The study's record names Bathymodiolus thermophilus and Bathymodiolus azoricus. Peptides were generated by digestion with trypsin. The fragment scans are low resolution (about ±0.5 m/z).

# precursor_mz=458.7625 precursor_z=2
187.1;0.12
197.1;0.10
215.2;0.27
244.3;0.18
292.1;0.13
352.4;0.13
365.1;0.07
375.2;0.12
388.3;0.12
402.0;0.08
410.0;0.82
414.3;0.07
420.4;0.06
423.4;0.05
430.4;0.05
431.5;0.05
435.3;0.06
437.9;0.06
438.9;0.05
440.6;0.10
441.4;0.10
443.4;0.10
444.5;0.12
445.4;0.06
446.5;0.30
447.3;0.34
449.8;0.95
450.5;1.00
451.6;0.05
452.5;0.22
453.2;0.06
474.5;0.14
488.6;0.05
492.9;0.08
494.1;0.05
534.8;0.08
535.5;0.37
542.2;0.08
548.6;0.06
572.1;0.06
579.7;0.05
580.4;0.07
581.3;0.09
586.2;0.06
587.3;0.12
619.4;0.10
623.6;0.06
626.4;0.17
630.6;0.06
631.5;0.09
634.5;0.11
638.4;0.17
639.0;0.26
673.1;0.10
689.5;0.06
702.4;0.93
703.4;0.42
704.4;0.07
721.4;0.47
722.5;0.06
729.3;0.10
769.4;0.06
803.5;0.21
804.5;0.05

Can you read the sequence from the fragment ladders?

Precursor m/z 458.7625, charge 2+, neutral mass 915.510 Da.

The y series goes from the C-terminus, and its starting value is water plus a proton (19.018):
y2 244.3: +225.3 = a gap that could be K/Q + P
y3 375.2: +130.9 = M
y5 587.3: +212.1 = a gap that could be D + P, or L/I + V
y6 702.4: +115.1 = D
y7 803.5: +101.1 = T
From the last y ion to the whole peptide (MH+): 113.0 = L/I

b ladder, read from the N-terminal end, beginning with a proton (1.007):
b2 215.2: +214.2 = a gap that could be D + V, or L/I + T
b4 443.4: +228.2 = a gap that could be D + L/I, or E + V, or M + P, or N + N
b5 542.2: +98.8 = V
Mass difference, last b ion to MH+ minus H2O: 356.3 = an open gap

The complement of y 587.3 lies 113.2 from b 443.4: L/I

From these steps alone: LTDLVM[gap 225.3]. Any L could be I.

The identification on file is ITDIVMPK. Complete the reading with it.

PK accounts for the 225.3 gap (calc. 225.148).
Its calculated mass is 915.510 Da, and the precursor gives 915.510.

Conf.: very high
Ions assigned: 449.8 [precursor-H2O^2] | 702.4 [y(6)] | 703.4 [y(6) M+1] | 215.2 [b(2)] | 803.5 [y(7)] | 244.3 [y(2)] | 587.3 [y(5)] | 187.1 [a(2)] | 375.2 [y(3)] | 443.4 [b(4)] | 197.1 [b(2)-H2O] | 542.2 [b(5)] | 804.5 [y(7) M+1]